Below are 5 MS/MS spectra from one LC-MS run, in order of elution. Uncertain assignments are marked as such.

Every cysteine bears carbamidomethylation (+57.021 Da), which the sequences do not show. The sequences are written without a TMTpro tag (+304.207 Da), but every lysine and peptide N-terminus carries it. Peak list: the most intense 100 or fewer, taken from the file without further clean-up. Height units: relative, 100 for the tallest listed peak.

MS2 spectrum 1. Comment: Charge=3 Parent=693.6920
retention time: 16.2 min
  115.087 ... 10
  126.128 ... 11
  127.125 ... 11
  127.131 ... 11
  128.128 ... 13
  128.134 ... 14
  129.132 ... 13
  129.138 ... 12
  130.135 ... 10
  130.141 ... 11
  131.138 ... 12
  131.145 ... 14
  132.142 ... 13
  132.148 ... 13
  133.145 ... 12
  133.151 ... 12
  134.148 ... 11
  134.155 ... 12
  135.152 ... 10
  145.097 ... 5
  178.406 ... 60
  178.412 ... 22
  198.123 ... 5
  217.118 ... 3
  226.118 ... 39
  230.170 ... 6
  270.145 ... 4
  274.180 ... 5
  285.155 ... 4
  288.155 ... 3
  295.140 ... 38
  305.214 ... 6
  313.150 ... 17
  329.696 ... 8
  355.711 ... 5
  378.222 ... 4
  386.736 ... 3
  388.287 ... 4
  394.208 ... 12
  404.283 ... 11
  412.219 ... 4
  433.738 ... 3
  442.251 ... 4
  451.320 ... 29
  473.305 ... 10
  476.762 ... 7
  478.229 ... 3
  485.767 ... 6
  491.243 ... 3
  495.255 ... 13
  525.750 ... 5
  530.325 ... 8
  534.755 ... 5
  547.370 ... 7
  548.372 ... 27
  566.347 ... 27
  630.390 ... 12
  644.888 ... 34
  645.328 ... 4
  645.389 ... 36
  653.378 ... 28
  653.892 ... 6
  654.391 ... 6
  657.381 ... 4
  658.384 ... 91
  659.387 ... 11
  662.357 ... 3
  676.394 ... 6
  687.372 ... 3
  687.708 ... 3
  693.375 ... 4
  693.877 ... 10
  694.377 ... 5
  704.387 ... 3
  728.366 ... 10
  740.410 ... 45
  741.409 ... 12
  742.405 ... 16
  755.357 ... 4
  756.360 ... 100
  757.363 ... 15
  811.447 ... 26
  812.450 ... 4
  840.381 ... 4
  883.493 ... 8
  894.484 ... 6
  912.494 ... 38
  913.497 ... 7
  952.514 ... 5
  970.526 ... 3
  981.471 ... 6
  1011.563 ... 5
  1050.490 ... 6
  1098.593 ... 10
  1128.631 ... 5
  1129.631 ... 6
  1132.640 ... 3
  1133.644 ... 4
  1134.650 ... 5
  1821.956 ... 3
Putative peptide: VS[Phospho]GQPQSVTASSDK
Match probability: 99%
Elemental formula: C72[13C]14H146N19[15N]4O33P | Organism: Homo sapiens | Neutral mass: 2078.054 Da | Order not shown by the fragments: S2-Q4, P5-Q6
Fragment assignments: reporter ion (126.128) | reporter ion (127.125) | reporter ion (127.131) | reporter ion (128.128) | reporter ion (128.134) | reporter ion (129.132) | reporter ion (129.138) | reporter ion (130.135) | reporter ion (130.141) | reporter ion (131.138) | reporter ion (131.145) | reporter ion (132.142) | reporter ion (132.148) | reporter ion (133.145) | reporter ion (133.151) | reporter ion (134.148) | reporter ion (134.155) | reporter ion (135.152) | int QP-CO (198.123) | int QP (226.118) | int SVT-H2O (270.145) | int SVT (288.155) | int PQS-H2O (295.140) | whole tag (305.214) | int PQS (313.150) | b1 (404.283) | int PQSV (412.219) | y1 (451.320) | b2-H3PO4 (473.305) | b3-H3PO4 (530.325) | y2 (566.347) | y3 (653.378) | b4-H3PO4 (658.384) | b4-H3PO4 iso1 (659.387) | y10²⁺ (662.357) | a4 (728.366) | y4 (740.410) | y4 iso1 (741.409) | b4 (756.360) | b4 iso1 (757.363) | y5 (811.447) | y5 iso1 (812.450) | b6-H3PO4 (883.493) | y6-H2O (894.484) | y6 (912.494) | y6 iso1 (913.497) | b7-H3PO4 (970.526) | b6 (981.471) | y7 (1011.563) | b7-H2O (1050.490) | y8 (1098.593)

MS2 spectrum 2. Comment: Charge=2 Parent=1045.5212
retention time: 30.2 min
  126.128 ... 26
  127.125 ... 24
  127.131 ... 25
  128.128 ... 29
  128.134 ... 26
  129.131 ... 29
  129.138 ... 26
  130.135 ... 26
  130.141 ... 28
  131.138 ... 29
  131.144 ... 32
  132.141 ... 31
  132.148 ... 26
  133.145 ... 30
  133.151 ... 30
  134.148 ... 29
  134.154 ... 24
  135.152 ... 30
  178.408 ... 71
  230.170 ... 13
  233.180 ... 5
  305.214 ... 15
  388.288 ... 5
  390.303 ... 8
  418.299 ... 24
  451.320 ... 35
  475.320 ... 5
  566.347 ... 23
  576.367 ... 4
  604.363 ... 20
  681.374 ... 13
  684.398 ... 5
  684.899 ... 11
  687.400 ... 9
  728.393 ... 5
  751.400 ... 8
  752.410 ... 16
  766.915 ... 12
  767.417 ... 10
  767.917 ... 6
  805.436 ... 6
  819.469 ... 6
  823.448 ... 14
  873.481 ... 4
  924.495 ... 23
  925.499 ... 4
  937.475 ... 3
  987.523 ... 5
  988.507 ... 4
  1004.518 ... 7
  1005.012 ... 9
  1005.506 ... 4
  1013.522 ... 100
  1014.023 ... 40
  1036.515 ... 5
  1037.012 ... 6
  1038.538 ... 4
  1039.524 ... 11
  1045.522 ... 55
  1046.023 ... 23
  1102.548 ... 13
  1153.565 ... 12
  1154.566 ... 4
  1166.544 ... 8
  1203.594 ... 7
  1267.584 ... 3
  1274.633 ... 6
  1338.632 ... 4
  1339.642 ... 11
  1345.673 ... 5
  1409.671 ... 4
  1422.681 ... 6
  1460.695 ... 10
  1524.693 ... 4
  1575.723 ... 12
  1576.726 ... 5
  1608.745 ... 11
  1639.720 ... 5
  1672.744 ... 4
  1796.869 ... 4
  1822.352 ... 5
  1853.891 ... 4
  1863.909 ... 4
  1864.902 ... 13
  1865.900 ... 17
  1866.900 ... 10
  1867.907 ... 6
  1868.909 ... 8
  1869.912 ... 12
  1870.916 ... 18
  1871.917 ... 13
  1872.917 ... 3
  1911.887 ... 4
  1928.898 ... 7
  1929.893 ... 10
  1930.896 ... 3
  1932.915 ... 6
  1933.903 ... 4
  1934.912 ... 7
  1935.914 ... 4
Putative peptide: LGEM[Oxidation]WNN[Deamidated]TAADDK
Match probability: 90%
Alternatives: LGEM[Oxidation]WN[Deamidated]NTAADDK [10%]
Positional isomers that this scan does not fully resolve.
Elemental formula: C77[13C]14H142N18[15N]4O31S | Neutral mass: 2089.028 Da | Order not shown by the fragments: none
Fragment assignments, taking the likeliest candidate: reporter ion (126.128) | reporter ion (127.125) | reporter ion (127.131) | reporter ion (128.128) | reporter ion (128.134) | reporter ion (129.131) | reporter ion (129.138) | reporter ion (130.135) | reporter ion (130.141) | reporter ion (131.138) | reporter ion (131.144) | reporter ion (132.141) | reporter ion (132.148) | reporter ion (133.145) | reporter ion (133.151) | reporter ion (134.148) | reporter ion (134.154) | reporter ion (135.152) | whole tag (305.214) | a1 (390.303) | b1 (418.299) | y1 (451.320) | b2 (475.320) | y2 (566.347) | a3 (576.367) | b3 (604.363) | y3 (681.374) | b4-CH4SO (687.400) | b4 (751.400) | y4 (752.410) | y5-H2O (805.436) | y5 (823.448) | b5-CH4SO (873.481) | y6 (924.495) | y6 iso1 (925.499) | b5 (937.475) | b6-CH4SO (987.523) | p-CH4SO²⁺ (1013.522) | p-CH4SO²⁺ iso1 (1014.023) | p-H2O²⁺ (1036.515) | p-H2O²⁺ iso1 (1037.012) | y7 (1039.524) | p²⁺ (1045.522) | p²⁺ iso1 (1046.023) | b7-CH4SO (1102.548) | y8 (1153.565) | y8 iso1 (1154.566) | b7 (1166.544) | b8-CH4SO (1203.594) | b8 (1267.584) | b9-CH4SO (1274.633) | b9 (1338.632) | y9 (1339.642) | b10-CH4SO (1345.673) | b10 (1409.671) | y10-CH4SO (1422.681) | b11-CH4SO (1460.695) | b11 (1524.693) | b12-CH4SO (1575.723) | b12-CH4SO iso1 (1576.726) | y12-CH4SO (1608.745) | b12 (1639.720) | y12 (1672.744)

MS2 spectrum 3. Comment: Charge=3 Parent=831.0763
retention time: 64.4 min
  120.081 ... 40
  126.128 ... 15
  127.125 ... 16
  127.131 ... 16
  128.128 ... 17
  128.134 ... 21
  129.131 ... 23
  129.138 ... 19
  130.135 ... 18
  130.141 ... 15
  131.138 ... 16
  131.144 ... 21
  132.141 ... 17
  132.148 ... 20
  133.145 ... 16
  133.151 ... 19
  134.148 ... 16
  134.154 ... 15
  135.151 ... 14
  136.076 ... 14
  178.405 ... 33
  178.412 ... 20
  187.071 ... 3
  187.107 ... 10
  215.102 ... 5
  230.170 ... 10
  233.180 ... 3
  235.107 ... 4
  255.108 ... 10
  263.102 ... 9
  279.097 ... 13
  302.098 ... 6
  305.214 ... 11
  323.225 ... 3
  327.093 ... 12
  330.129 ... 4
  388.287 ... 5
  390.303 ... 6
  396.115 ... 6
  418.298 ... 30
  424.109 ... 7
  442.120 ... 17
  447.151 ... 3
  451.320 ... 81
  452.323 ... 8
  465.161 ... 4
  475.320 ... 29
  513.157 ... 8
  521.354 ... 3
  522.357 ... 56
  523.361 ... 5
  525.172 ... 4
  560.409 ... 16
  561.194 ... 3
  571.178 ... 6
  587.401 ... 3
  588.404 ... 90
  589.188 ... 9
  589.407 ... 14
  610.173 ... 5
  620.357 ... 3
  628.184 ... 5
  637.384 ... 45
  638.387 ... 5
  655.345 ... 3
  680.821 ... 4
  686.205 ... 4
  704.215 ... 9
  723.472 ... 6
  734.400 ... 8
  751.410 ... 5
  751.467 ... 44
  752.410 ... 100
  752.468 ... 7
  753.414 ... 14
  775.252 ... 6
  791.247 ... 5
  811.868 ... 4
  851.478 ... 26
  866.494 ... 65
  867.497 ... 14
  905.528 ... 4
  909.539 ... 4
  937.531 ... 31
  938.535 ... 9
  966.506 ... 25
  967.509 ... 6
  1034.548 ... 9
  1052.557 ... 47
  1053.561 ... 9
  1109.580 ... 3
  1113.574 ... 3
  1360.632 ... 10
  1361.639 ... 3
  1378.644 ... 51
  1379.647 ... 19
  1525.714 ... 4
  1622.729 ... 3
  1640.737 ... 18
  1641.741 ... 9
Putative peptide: LGIYDADGD[Dehydrated]GDFDVDDAK
Match probability: 65%
Alternatives: LGIYDADGDGD[Dehydrated]FDVDDAK [20%]
Positional isomers that this scan does not fully resolve.
Organism: Homo sapiens | Neutral mass: 2490.207 Da
Fragment assignments, taking the likeliest candidate: immonium F (120.081) | reporter ion (126.128) | reporter ion (127.125) | reporter ion (127.131) | reporter ion (128.128) | reporter ion (128.134) | reporter ion (129.131) | reporter ion (129.138) | reporter ion (130.135) | reporter ion (130.141) | reporter ion (131.138) | reporter ion (131.144) | reporter ion (132.141) | reporter ion (132.148) | reporter ion (133.145) | reporter ion (133.151) | reporter ion (134.148) | reporter ion (134.154) | reporter ion (135.151) | immonium Y (136.076) | int DA (187.071) | int DV-CO (187.107) | int DV (215.102) | int DF-CO (235.107) | int DF (263.102) | int YD (279.097) | int DAD (302.098) | whole tag (305.214) | int DGD[Dehydrated]G (327.093) | int DVD (330.129) | a1 (390.303) | b1 (418.298) | y1 (451.320) | y1 iso1 (452.323) | int YDAD (465.161) | b2 (475.320) | y2 (522.357) | y2 iso1 (523.361) | a3 (560.409) | b3 (588.404) | b3 iso1 (589.407) | y3-NH3 (620.357) | y3 (637.384) | y3 iso1 (638.387) | a4 (723.472) | y4-H2O (734.400) | b4 (751.467) | y4 (752.410) | b4 iso1 (752.468) | y4 iso1 (753.414) | y5 (851.478) | b5 (866.494) | b5 iso1 (867.497) | a6 (909.539) | b6 (937.531) | b6 iso1 (938.535) | y6 (966.506) | y6 iso1 (967.509) | b7-H2O (1034.548) | b7 (1052.557) | b7 iso1 (1053.561) | b8 (1109.580) | y7 (1113.574) | b11-H2O (1360.632) | b11-H2O iso1 (1361.639) | b11 (1378.644) | b11 iso1 (1379.647) | b12 (1525.714) | b13-H2O (1622.729) | b13 (1640.737) | b13 iso1 (1641.741)

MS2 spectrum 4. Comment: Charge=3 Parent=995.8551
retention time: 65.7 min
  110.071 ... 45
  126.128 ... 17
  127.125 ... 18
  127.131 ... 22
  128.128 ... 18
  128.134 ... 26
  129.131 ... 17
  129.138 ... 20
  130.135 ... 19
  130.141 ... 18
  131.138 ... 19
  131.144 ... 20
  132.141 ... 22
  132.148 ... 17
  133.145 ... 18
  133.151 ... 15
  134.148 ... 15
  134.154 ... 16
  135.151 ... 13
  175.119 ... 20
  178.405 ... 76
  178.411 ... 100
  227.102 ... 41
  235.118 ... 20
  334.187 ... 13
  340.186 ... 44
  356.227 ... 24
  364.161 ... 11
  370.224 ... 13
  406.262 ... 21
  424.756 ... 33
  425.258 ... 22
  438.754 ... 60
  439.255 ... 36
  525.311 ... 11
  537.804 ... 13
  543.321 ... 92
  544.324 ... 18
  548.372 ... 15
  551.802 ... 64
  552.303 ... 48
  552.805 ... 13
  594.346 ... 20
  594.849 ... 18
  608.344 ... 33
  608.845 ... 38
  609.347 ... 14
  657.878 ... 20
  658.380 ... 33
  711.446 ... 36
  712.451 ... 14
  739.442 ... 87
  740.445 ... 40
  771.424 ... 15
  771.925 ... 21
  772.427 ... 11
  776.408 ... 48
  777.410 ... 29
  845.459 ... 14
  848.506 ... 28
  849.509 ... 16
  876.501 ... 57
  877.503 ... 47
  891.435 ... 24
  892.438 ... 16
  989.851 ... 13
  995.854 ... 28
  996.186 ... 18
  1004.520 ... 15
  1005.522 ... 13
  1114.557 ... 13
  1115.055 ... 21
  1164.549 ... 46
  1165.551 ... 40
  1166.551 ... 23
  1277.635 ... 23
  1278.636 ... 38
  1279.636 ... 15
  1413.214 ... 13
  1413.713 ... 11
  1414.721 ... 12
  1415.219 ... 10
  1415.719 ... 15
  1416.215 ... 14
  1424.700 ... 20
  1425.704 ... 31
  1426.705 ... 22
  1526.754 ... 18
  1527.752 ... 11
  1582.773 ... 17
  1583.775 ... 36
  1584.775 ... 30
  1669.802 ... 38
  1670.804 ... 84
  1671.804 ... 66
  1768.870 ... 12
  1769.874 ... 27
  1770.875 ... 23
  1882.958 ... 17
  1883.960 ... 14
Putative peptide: THPVHPELVSGTFLCLDCQTVIR picked at isotope +2
Match probability: 99%
Elemental formula: C125[13C]7H212N34[15N]2O38S2 | Organism: Homo sapiens | Neutral mass: 2984.543 Da (M+2 peak) | Order not shown by the fragments: P3-V4, P6-E7, G11-T12, C18-I22
Fragment assignments: immonium H (110.071) | reporter ion (126.128) | reporter ion (127.125) | reporter ion (127.131) | reporter ion (128.128) | reporter ion (128.134) | reporter ion (129.131) | reporter ion (129.138) | reporter ion (130.135) | reporter ion (130.141) | reporter ion (131.138) | reporter ion (131.144) | reporter ion (132.141) | reporter ion (132.148) | reporter ion (133.145) | reporter ion (133.151) | reporter ion (134.148) | reporter ion (134.154) | reporter ion (135.151) | y1 (175.119) | int PE (227.102) | int HP (235.118) | int HPV (334.187) | int PEL (340.186) | int HPE (364.161) | b4²⁺ (370.224) | b1 (406.262) | b5²⁺ (438.754) | int PELV (439.255) | b2-H2O (525.311) | b2 (543.321) | b2 iso1 (544.324) | b7²⁺ (551.802) | b7²⁺ iso1 (552.303) | b7²⁺ iso2 (552.805) | b8²⁺ (608.344) | b8²⁺ iso1 (608.845) | b8²⁺ iso2 (609.347) | b9²⁺ (657.878) | b9²⁺ iso1 (658.380) | a4 (711.446) | a4 iso1 (712.451) | b4 (739.442) | b4 iso1 (740.445) | b12-H2O²⁺ (771.424) | b12-H2O²⁺ iso1 (771.925) | b12-H2O²⁺ iso2 (772.427) | y6 (776.408) | y6 iso1 (777.410) | a5 (848.506) | a5 iso1 (849.509) | b5 (876.501) | b5 iso1 (877.503) | y7 (891.435) | y7 iso1 (892.438) | y8 (1004.520) | y8 iso1 (1005.522) | y9 (1164.549) | y9 iso1 (1165.551) | y9 iso2 (1166.551) | y10 (1277.635) | y10 iso1 (1278.636) | y10 iso2 (1279.636) | y11 (1424.700) | y11 iso1 (1425.704) | y11 iso2 (1426.705) | y13 (1582.773) | y13 iso1 (1583.775) | y13 iso2 (1584.775) | y14 (1669.802) | y14 iso1 (1670.804) | y14 iso2 (1671.804) | y15 (1768.870) | y15 iso1 (1769.874) | y15 iso2 (1770.875)

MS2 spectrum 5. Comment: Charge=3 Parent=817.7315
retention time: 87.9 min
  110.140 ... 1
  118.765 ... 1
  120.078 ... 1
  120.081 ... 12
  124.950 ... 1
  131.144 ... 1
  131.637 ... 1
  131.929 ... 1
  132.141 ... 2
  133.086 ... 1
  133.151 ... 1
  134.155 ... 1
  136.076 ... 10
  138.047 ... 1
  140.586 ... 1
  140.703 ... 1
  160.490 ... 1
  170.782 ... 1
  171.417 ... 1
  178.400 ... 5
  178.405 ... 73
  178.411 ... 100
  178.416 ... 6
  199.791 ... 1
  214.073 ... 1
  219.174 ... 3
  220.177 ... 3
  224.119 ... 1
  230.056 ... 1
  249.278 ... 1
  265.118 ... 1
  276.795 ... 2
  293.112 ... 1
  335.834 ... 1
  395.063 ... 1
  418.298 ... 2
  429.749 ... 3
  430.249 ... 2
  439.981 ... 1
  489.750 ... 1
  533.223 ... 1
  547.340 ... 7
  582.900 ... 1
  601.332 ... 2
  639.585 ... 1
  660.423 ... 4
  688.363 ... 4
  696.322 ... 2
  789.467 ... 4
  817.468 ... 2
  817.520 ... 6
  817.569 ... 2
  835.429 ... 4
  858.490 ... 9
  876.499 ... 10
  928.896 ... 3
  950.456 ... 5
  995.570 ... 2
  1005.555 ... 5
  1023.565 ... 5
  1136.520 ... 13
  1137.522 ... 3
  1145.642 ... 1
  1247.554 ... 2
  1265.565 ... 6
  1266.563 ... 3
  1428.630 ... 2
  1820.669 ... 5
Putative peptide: IEIESFYEGEDFSET[Dehydrated]LTR
Match probability: 35%
Alternatives: IEIESFYEGEDFSETLT[Dehydrated]R [35%]; IEIESFYEGEDFSE[Dehydrated]TLTR [15%]; IEIESFYEGEDFS[Dehydrated]ETLTR [5%]
Positional isomers that this scan does not fully resolve.
Organism: Homo sapiens | Neutral mass: 2450.173 Da
Fragment assignments, taking the likeliest candidate: immonium F (120.081) | reporter ion (131.144) | reporter ion (132.141) | reporter ion (133.151) | reporter ion (134.155) | immonium Y (136.076) | b1 (418.298) | b2 (547.340) | y5 (601.332) | b3 (660.423) | y6 (688.363) | b4 (789.467) | y7 (835.429) | b5-H2O (858.490) | b5 (876.499) | y8 (950.456) | a6 (995.570) | b6-H2O (1005.555) | b6 (1023.565) | y10 (1136.520) | y10 iso1 (1137.522) | y11-H2O (1247.554) | y11 (1265.565) | y11 iso1 (1266.563) | y12 (1428.630)

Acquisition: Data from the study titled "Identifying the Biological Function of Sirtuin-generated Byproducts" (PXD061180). Sampled organism(s): Homo sapiens. Recorded for this sample: strain: HCT116; material: cell lysate; extract: soluble fraction after 48-58 °C heat gradient; multiplexed treatments: water control, O-acetyl-ADP-ribose, ADP-ribose, nicotinamide, NAD, AMP (1 mM each). For digestion, trypsin was used. The peptide ions were fragmented by HCD; the mass spectrometer was Orbitrap Fusion Lumos.